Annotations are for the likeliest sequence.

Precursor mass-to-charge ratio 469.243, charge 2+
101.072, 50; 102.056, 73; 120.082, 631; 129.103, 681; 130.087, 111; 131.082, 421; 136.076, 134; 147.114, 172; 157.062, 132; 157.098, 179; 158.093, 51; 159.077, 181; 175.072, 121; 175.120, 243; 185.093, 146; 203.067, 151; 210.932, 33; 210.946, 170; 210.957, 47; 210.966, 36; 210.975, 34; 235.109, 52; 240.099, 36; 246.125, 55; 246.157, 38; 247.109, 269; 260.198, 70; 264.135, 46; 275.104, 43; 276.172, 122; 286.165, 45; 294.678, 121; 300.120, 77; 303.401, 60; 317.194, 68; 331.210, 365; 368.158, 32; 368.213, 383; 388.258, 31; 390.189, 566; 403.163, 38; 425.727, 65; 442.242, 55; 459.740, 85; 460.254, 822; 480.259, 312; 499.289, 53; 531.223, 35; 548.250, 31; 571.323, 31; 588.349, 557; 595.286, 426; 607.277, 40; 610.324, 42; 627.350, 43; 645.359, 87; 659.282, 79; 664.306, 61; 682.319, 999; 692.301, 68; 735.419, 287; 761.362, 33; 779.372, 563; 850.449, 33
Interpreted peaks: 175.120 y1 +R, 331.210 y3 +GV, 460.254 y4 +E, 588.349 y5 +K, 294.678 y5++, 735.419 y6 +F, 368.213 y6++, 850.449 y7 +D, 425.727 y7++, 203.067 b2 +SD, 607.277 b5 +FKE, 158.093 y1-NH3, 442.242 y4-H2O, 571.323 y5-NH3, 286.165 y5-NH3++, 175.072 a2, 102.056 immonium E, 120.082 immonium F
Putative peptide: SDFKEGVR, confident, 99%
Mods: none
Chemical formula: C40H64N12O14
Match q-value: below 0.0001
Organism: Drosophila melanogaster
Neutral mass: 936.471 Da
Residues the ladder does not order: G6-V7
Probably co-isolated: SAPSDYAAR, 2+, precursor 469.22. Ions: 159.077 b2, 246.157 y2, 317.194 y3, 480.259 y4, 595.286 y5, 682.319 y6, 779.372 y7

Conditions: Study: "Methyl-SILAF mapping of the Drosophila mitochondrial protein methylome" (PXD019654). The sample was taken from Drosophila melanogaster. The protease here was trypsin. How were the ions fragmented? By HCD.